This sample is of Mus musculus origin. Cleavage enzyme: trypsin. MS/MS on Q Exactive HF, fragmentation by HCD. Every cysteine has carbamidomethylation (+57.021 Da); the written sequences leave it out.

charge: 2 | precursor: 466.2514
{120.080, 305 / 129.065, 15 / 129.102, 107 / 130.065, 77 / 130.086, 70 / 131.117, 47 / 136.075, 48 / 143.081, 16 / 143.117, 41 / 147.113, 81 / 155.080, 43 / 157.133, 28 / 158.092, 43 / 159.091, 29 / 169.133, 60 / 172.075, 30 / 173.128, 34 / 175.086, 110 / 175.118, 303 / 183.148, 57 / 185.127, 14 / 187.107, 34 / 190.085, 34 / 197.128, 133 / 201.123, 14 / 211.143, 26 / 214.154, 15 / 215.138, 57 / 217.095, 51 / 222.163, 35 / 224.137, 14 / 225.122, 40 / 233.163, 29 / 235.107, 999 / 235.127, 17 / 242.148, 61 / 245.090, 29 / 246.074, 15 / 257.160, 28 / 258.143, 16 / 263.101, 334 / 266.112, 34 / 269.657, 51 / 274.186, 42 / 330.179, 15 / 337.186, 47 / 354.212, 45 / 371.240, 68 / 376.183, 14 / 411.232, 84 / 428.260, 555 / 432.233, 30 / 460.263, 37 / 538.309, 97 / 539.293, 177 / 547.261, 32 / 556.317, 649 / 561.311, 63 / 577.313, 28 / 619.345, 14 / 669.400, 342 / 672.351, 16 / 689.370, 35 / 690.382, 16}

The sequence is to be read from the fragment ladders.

The precursor at m/z 466.2514, charge 2+, has a neutral mass of 930.488 Da.

y ladder, starting at 19.018 for water plus a proton, read from the C-terminus:
y1 175.118: +156.100 = R
y2 274.186: +99.068 = V
y3 371.240: +97.054 = P
y4 428.260: +57.020 = G
y5 556.317: +128.057 = Q
y6 669.400: +113.083 = L/I
Mass difference, last y ion to MH+: 262.10 = a mass that would fit D + F, or M + M

Reading from the N-terminal end, the b series starts at a proton (1.007):
b2 263.101: +262.094 = a mass that would fit D + F, or M + M
b3 376.183: +113.082 = L/I

Combined: <262.094>LQGPVR. These steps give only the mass of each gap. Leu and Ile weigh the same, so both are written L.

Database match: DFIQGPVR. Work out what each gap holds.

- DF: calculated 262.095, observed 262.094
The peptide's calculated mass is 930.492 Da.

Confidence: almost certain
Fragment matches: 175.118 is y1, 274.186 is y2, 371.240 is y3, 428.260 is y4, 556.317 is y5, 669.400 is y6, 263.101 is b2, 376.183 is b3, 158.092 is y1-NH3, 257.160 is y2-NH3, 354.212 is y3-NH3, 411.232 is y4-NH3, 539.293 is y5-NH3, 245.090 is b2-H2O, 235.107 is a2, 155.080 is internal GP, 169.133 is internal PV-CO, 197.128 is internal PV, 214.154 is internal IQ-CO, 242.148 is internal IQ, 120.080 is Imm-F